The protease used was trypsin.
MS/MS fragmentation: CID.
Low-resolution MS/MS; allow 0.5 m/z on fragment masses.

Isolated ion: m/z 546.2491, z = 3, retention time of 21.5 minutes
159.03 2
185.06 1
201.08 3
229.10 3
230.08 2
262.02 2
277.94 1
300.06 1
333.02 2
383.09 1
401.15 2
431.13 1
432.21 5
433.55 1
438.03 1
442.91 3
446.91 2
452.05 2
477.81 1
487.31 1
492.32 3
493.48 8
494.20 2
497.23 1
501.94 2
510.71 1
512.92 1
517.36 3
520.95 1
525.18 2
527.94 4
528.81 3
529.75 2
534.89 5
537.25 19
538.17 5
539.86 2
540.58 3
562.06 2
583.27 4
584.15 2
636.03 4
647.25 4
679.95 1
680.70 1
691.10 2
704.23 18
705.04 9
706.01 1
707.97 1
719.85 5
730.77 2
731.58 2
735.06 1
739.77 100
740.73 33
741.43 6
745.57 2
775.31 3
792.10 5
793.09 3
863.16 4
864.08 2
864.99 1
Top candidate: SAANKPGM(+15.99)EVDNEMK
Conf.: highly likely, 95%
Mods: oxidation on M8
Monoisotopic mass: 1635.7233 Da
Error: +1.4 ppm
Intensity explained: 42%
Backbone bonds with an ion: 6 of 14
Observed mass: 1635.725 Da
Stretches of unproven order: G7-K15
Fragment assignments: 159.03 [b2]; 534.89 [y9 2+]; 583.27 [y10 2+]; 647.25 [y11 2+]; 704.23 [y12 2+]; 739.77 [y13 2+]; 775.31 [y14 2+]